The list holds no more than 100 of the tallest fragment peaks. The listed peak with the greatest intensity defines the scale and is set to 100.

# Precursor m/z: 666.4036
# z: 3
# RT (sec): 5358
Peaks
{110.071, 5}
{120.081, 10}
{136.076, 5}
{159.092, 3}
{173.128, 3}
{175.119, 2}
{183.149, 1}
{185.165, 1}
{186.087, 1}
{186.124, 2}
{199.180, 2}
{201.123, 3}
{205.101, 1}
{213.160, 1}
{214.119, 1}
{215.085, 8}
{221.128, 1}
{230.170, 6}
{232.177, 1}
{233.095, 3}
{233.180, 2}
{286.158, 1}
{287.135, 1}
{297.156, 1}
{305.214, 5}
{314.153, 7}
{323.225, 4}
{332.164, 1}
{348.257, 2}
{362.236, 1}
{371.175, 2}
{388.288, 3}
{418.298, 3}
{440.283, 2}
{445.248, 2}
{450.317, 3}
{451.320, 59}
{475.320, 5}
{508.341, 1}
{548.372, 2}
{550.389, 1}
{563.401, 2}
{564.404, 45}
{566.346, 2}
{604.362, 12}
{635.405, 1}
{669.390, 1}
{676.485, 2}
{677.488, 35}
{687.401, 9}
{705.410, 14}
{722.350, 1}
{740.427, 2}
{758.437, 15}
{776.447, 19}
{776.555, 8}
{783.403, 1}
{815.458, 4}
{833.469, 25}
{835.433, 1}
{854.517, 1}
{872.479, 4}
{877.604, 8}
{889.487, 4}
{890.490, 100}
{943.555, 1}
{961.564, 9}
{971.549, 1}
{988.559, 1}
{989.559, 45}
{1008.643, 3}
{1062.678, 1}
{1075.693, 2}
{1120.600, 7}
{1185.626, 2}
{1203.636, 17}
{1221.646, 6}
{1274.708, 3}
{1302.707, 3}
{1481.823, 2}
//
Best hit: (tmtpro)-GIETAGGVMTVLIK(tmtpro) 80%; alternatively (tmtpro)-GLETAGGVMTVLIK(tmtpro) 20%
Neutral mass: 1996.189 Da
Interpreted peaks (top candidate): y_1 451.32, y_2 564.40, y_3 677.49, y_4 776.56, y_5 877.60, y_6 1008.64, b_1 362.24, b_2 475.32, b_3 604.36, b_4 705.41, b_5 776.45, b_6 833.47, b_7 890.49, b_8 989.56, b_9 1120.60, b_10 1221.65, b_4-H2O 687.40, b_5-H2O 758.44, b_6-H2O 815.46, b_7-H2O 872.48, b_8-H2O 971.55, b_10-H2O 1203.64, b_11-H2O 1302.71, a_8 961.56, int TV-CO 173.13, int VL-CO 185.17, int AGG 186.09, int TV 201.12, int MT-CO 205.10, int VL 213.16, int GGV 214.12, int MT-H2O 215.09, int MT 233.10, int TAGG 287.14, int VMT-H2O 314.15, int VMT 332.16, int MTVL 445.25, cleaved tag 305.21

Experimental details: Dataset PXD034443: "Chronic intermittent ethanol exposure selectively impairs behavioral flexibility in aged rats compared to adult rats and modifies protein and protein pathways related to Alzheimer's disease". Derived from Rattus norvegicus. Recorded for this sample: material: hippocampus; time: young adult (8 weeks old at start); tmt mix: ethanol gavage and water gavage rats; fraction: 14. Digestion of the proteins employed trypsin. Instrument used: Q Exactive HF.